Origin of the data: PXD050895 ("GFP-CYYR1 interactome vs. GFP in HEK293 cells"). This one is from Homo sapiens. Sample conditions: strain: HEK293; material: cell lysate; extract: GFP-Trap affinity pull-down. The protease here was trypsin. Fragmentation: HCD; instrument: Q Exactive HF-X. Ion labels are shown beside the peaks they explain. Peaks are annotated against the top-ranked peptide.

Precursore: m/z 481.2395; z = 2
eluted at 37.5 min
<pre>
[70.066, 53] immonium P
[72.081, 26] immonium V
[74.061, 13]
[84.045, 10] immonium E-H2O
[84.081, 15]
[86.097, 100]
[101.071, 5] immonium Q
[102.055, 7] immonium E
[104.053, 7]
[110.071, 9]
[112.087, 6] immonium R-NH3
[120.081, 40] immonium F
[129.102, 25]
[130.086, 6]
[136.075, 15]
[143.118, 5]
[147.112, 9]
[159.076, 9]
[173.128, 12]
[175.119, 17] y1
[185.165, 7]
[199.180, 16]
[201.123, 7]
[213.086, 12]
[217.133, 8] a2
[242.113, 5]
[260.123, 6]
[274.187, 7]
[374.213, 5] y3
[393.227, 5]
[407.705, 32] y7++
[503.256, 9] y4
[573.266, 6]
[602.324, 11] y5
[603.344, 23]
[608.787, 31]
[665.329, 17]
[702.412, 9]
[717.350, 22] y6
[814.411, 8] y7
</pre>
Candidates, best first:
- FPDVEAQR [99%]
Modifications: none | Molecular formula: C42H64N12O14 | Monoisotopic mass: 960.4665 Da | Error: -2.1 ppm | Intensity explained: 41% | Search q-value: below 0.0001 | Protein: tRNA wybutosine-synthesizing protein 4 (LCMT2, O60294) | Location: 248-255 | Protein's organism: Homo sapiens | Residues whose order the peaks leave open: A6-Q7